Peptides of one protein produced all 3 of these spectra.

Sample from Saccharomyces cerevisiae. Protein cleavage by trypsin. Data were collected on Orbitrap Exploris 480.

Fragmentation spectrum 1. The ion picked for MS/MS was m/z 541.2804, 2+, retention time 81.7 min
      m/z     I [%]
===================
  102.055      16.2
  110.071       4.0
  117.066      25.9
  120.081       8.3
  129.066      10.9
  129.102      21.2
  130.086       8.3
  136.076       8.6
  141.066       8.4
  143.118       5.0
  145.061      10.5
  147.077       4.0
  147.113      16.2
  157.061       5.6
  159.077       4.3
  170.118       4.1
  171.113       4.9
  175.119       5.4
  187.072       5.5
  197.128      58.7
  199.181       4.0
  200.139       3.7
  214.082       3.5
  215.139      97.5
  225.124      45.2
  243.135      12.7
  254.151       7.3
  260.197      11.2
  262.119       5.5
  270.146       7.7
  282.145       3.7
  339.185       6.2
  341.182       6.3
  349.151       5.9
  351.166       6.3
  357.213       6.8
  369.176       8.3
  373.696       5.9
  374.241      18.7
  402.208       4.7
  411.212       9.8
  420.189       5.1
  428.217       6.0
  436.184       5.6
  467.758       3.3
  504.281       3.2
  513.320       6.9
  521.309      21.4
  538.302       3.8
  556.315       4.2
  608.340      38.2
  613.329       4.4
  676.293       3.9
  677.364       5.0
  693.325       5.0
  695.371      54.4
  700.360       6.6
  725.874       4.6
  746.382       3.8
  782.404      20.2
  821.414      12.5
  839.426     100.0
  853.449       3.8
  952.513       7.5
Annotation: 147.113 is y1+, 260.197 is y2+, 374.241 is y3+, 521.309 is y4+, 608.340 is y5+, 695.371 is y6+, 782.404 is y7+, 839.426 is y8+, 952.513 is y9+, 243.135 is b2+, 129.102 is y1-H2O+, 130.086 is y1-NH3+, 357.213 is y3-NH3+, 504.281 is y4-NH3+, 677.364 is y6-H2O+, 339.185 is y6-H2O++, 821.414 is y8-H2O+, 411.212 is y8-H2O++, 467.758 is y9-H2O++, 225.124 is b2-H2O+, 282.145 is b3-H2O+, 369.176 is b4-H2O+, 102.055 is a1+, 215.139 is a2+, 117.066 is int GS-CO, 143.118 is int LG-CO, 145.061 is int GS, 171.113 is int LG, 262.119 is int FN, 349.151 is int SFN, 436.184 is int SSFN, 120.081 is imm F
Likeliest peptide: ELGSSSFNLK
Confidence: 99%

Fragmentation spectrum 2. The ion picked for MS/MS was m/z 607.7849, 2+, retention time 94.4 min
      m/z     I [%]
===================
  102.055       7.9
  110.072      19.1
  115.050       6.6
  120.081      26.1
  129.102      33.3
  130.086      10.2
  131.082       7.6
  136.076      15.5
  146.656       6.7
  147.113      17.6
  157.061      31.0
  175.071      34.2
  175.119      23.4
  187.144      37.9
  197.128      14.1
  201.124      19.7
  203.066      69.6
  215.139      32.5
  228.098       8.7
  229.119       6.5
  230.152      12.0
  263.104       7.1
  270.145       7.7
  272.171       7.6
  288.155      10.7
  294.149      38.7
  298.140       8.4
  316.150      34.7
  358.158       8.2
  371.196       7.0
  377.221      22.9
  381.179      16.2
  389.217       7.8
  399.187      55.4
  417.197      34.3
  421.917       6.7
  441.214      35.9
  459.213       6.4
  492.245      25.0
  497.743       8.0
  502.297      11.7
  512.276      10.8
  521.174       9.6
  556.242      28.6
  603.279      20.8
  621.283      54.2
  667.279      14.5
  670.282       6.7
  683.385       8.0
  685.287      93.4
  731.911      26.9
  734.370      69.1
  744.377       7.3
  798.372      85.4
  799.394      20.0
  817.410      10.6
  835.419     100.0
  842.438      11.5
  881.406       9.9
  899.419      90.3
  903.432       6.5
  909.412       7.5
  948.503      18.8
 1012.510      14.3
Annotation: 147.113 is y1+, 294.149 is y2+, 441.214 is y3+, 556.242 is y4+, 685.287 is y5+, 798.372 is y6+, 899.419 is y7+, 1012.510 is y8+, 203.066 is b2+, 316.150 is b3+, 417.197 is b4+, 129.102 is y1-H2O+, 130.086 is y1-NH3+, 230.152 is y2-CH4SO+, 377.221 is y3-CH4SO+, 492.245 is y4-CH4SO+, 667.279 is y5-H2O+, 734.370 is y6-CH4SO+, 835.419 is y7-CH4SO+, 881.406 is y7-H2O+, 948.503 is y8-CH4SO+, 497.743 is y8-H2O++, 298.140 is b3-H2O+, 399.187 is b4-H2O+, 512.276 is b5-H2O+, 175.071 is a2+, 288.155 is a3+, 187.144 is int LT-CO, 197.128 is int LT-H2O, 201.124 is int DL-CO, 215.139 is int LT, 229.119 is int DL, 263.104 is int DF, 102.055 is imm E, 120.081 is imm F
Likeliest peptide: SDLTIEDFM[+15.9949]K
Confidence: 99%

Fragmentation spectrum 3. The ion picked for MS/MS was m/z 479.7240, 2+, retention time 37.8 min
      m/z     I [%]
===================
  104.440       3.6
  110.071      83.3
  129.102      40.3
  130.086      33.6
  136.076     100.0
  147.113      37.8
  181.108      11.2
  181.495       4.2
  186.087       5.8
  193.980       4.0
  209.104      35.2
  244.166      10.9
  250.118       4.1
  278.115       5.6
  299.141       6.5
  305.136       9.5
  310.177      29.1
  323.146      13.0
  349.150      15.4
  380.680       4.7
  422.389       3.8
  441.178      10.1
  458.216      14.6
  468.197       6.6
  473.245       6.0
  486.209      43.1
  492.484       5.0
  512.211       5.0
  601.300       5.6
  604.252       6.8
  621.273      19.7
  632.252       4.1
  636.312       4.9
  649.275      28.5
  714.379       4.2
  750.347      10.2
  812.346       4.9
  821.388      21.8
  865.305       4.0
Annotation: 147.113 is y1+, 310.177 is y2+, 473.245 is y3+, 636.312 is y4+, 750.347 is y5+, 821.388 is y6+, 209.104 is b2+, 323.146 is b3+, 486.209 is b4+, 649.275 is b5+, 812.346 is b6+, 129.102 is y1-H2O+, 130.086 is y1-NH3+, 305.136 is b3-H2O+, 468.197 is b4-H2O+, 632.252 is b5-NH3+, 181.108 is a2+, 458.216 is a4+, 186.087 is int AN, 250.118 is int NY-CO, 278.115 is int NY, 349.150 is int ANY, 441.178 is int NYY, 110.071 is imm H, 136.076 is imm Y
Likeliest peptide: HANYYYK
Confidence: 99%

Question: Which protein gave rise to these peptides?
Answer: Mitochondrial aspartate-glutamate transporter AGC1 (AGC1, Q12482).

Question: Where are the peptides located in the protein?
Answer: ELGSSSFNLK (157-166), SDLTIEDFMK (485-494), HANYYYK (861-867).

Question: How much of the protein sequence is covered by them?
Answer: Coverage 3% (27/902 residues).